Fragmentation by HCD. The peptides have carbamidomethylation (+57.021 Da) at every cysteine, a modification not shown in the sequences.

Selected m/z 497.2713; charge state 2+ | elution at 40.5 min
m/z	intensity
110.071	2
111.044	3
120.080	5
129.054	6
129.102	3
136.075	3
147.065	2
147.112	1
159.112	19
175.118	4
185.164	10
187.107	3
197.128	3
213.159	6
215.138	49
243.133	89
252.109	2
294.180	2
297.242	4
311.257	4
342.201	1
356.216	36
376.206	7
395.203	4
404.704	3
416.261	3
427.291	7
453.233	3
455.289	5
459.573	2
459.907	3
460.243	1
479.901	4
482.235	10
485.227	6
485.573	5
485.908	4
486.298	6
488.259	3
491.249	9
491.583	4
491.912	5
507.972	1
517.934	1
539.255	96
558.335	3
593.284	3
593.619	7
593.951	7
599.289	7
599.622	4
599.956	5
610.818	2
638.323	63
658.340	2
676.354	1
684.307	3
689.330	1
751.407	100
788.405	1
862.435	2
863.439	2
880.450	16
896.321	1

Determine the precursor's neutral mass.
Using (m/z − 1.00728) × 2, the mass is 992.528 Da.

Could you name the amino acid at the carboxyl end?
Arginine, R.

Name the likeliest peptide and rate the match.
#1 LELVGSGYR (99%)

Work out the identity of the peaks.
175.118 y1, 395.203 y3, 482.235 y4, 539.255 y5, 638.323 y6, 751.407 y7, 376.206 y7^2, 880.450 y8, 243.133 b2, 356.216 b3, 455.289 b4, 862.435 y8-H2O, 215.138 a2, 427.291 a4, 185.164 internal-LV-CO, 213.159 internal-LV, 342.201 internal-ELV, 136.075 Imm-Y, 863.439 y8-H2O iso1

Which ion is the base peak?
m/z 751.407, ion y7, the last 7 residues (LVGSGYR), charge 1+.